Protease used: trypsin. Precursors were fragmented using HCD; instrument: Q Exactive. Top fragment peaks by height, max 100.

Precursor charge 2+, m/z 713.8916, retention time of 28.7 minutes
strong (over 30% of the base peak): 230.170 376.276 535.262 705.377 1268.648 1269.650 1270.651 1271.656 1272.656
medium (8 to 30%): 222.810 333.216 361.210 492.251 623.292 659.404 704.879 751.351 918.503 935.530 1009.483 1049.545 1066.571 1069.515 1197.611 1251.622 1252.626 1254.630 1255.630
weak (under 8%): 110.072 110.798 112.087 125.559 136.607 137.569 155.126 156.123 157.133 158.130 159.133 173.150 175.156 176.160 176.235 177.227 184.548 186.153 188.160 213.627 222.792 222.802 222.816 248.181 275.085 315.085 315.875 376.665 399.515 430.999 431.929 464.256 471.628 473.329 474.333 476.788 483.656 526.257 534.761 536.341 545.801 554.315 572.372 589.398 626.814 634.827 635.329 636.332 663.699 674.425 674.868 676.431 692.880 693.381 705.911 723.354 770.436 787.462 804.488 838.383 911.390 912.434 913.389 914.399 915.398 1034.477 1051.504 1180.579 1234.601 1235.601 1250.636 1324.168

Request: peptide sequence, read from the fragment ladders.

With m/z 713.8916 and charge 2+, the precursor has a neutral mass of 1425.769 Da.

y series, C-terminal residue first, counted from water plus a proton (19.018):
y1 376.276: +357.258 = K(+229.16)
y3 589.398: +213.122 = a gap consistent with G + R, or N + V
y4 676.431: +87.033 = S
y5 804.488: +128.057 = Q
y6 935.530: +131.042 = M
y7 1066.571: +131.041 = M
Subtracting the last y ion from MH+: 360.20 = M with the terminal +229.16

Take a proton (1.007) as the start and read the b series from the N-terminus:
b1 361.210: +360.203 = M with the terminal +229.16
b2 492.251: +131.041 = M
b3 623.292: +131.041 = M
b4 751.351: +128.059 = Q
b5 838.383: +87.032 = S
b7 1051.504: +213.121 = a gap consistent with G + R, or N + V
Gap between the last b ion and the whole peptide (MH+, less water): 357.26 = K(+229.16)

The steps fix [+229.1629]-MMMQS[213.121 Da]K[+229.1629], where a mass stands for residues that they leave open.

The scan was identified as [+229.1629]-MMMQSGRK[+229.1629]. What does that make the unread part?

213.121 Da is GR, whose residues add up to 213.123.
Whole peptide: calculated 1425.766 Da, measured 1425.769.

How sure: 99%
Peak identities: 112.087: immonium R-NH3 | 230.170: cleaved tag | 333.216: a1 | 361.210: b1 | 376.276: y1 | 464.256: a2 | 492.251: b2 | 526.257: b7++ | 572.372: y3-NH3 | 589.398: y3 | 623.292: b3 | 659.404: y4-NH3 | 676.431: y4 | 704.879: precursor-H2O++ | 705.377: precursor-NH3++ | 723.354: a4 | 751.351: b4 | 787.462: y5-NH3 | 804.488: y5 | 838.383: b5 | 918.503: y6-NH3 | 935.530: y6 | 1034.477: b7-NH3 | 1049.545: y7-NH3 | 1051.504: b7 | 1066.571: y7